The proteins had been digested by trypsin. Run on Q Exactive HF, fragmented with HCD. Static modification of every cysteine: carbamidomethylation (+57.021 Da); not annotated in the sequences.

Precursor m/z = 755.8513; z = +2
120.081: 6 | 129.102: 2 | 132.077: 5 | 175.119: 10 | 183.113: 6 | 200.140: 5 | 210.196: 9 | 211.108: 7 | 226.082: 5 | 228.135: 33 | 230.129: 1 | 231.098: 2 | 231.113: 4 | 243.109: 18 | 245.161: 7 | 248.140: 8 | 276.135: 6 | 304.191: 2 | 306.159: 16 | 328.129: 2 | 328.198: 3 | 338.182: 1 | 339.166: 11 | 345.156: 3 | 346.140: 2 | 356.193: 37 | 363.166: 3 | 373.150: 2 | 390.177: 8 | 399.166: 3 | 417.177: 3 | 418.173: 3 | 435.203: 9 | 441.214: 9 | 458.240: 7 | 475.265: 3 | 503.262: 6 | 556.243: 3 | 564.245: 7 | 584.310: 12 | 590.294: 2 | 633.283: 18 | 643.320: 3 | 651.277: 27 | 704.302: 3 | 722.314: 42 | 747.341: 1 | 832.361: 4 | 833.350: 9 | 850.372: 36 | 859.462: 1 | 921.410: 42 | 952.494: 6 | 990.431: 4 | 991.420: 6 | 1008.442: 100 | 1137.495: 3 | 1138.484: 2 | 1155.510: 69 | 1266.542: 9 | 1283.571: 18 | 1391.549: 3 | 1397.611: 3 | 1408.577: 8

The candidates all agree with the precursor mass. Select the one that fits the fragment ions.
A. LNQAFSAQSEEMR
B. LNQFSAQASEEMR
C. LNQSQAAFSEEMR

Candidate B.

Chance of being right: 99%
What each peak is:
m/z 120.081: imm F
m/z 175.119: y1
m/z 200.140: a2
m/z 211.108: b2-NH3
m/z 228.135: b2
m/z 243.109: int(NQ)
m/z 248.140: int(QF-CO)
m/z 276.135: int(QF)
m/z 306.159: y2
m/z 328.198: a3
m/z 338.182: b3-H2O
m/z 339.166: b3-NH3
m/z 345.156: int(QFS-H2O)
m/z 356.193: b3
m/z 363.166: int(QFS)
m/z 390.177: int(NQF)
m/z 417.177: y7-NH3^2
m/z 418.173: y3-NH3
m/z 435.203: y3
m/z 475.265: a4
m/z 503.262: b4
m/z 564.245: y4
m/z 590.294: b5
m/z 633.283: y11-H2O^2
m/z 643.320: b6-H2O
m/z 651.277: y5
m/z 704.302: y6-H2O
m/z 722.314: y6
m/z 747.341: prec-NH3^2
m/z 832.361: y7-H2O
m/z 833.350: y7-NH3
m/z 850.372: y7
m/z 921.410: y8
m/z 990.431: y9-H2O
m/z 991.420: y9-NH3
m/z 1008.442: y9
m/z 1137.495: y10-H2O
m/z 1138.484: y10-NH3
m/z 1155.510: y10
m/z 1266.542: y11-NH3
m/z 1283.571: y11
m/z 1397.611: y12